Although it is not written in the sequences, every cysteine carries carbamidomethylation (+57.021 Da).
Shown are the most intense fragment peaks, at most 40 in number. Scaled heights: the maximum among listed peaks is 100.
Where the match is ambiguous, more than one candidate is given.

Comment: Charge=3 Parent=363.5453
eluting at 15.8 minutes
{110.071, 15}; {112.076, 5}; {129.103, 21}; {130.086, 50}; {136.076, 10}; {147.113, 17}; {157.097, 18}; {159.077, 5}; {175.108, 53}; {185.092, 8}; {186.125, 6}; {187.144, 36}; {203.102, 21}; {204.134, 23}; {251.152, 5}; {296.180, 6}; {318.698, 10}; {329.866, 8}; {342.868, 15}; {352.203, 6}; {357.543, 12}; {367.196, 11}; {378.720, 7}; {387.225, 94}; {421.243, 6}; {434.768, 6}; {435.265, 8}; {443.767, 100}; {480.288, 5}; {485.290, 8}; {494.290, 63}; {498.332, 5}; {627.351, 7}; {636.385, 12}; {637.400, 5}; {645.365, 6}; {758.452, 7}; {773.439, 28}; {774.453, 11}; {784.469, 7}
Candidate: TTLHRIYGK 99%
Elemental formula: C49H81N15O13; Theoretical neutral mass: 1087.6138 Da; Share of listed intensity explained: 77%; Taxon: Homo sapiens; Precursor neutral mass: 1087.614 Da; Order not fixed by the main ion series: none
Peak identities:
110.071 → imm H
129.103 → y1-H2O
130.086 → y1-NH3
136.076 → imm Y
147.113 → y1
175.108 → a2
185.092 → b2-H2O
186.125 → y2-H2O
203.102 → b2
204.134 → y2
251.152 → LH internal
296.180 → y7³⁺
318.698 → y5²⁺
357.543 → parent-H2O³⁺
367.196 → y3
387.225 → y6²⁺
443.767 → y7²⁺
480.288 → y4
485.290 → y8-H2O²⁺
494.290 → y8²⁺
636.385 → y5
773.439 → y6

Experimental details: Organism(s): Homo sapiens. Cleavage enzyme: trypsin. The experiment used HCD for fragmentation.